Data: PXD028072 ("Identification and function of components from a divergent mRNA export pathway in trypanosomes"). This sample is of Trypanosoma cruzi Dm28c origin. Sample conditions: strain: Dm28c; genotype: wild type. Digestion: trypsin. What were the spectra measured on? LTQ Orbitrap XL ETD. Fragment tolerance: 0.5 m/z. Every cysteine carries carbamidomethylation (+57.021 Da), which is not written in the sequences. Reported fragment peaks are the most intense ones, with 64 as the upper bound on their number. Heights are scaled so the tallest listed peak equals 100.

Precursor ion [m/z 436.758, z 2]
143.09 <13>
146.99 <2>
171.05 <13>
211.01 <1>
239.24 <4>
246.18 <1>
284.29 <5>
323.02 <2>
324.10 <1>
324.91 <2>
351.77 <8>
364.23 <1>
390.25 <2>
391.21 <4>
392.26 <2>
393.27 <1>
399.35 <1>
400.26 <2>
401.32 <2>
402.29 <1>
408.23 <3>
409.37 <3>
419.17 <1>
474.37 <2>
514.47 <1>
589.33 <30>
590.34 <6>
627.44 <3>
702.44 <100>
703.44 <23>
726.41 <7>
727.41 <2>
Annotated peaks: 146.99: y1, 589.33: y5, 702.44: y6, 351.77: y6++, 408.23: y7++, 171.05: b2, 284.29: b3, 627.44: b6, 726.41: b7, 143.09: a2, 590.34: y5 isotope, 703.44: y6 isotope, 727.41: b7 isotope
Matches:
  GLLDDLVK 99%
Modified residues: none
Molecular formula: C39H69N9O13
Matched intensity: 85%
Bonds covered: 5 of 7
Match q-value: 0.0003
Source protein: Uncharacterized protein (TCDM_08046, V5AT73)
Residues: 175-182
Organism: Trypanosoma cruzi
Residues the ladder does not order: D4-L6